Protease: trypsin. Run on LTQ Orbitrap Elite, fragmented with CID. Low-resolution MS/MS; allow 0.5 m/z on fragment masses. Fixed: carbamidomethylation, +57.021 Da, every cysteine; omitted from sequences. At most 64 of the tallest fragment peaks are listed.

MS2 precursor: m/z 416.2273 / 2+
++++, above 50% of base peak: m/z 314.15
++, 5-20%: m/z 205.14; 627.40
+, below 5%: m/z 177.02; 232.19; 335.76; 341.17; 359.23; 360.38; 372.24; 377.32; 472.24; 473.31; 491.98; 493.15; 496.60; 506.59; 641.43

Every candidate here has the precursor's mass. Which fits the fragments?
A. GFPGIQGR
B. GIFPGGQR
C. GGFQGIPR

A, peptide GFPGIQGR. For the b and y ions, the match counts are 8 for A, 2 for B and 1 for C.

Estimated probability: 0.95
Identified fragments:
- 232.19: y2
- 627.40: y6
- 314.15: y6 2+
- 205.14: b2
- 359.23: b4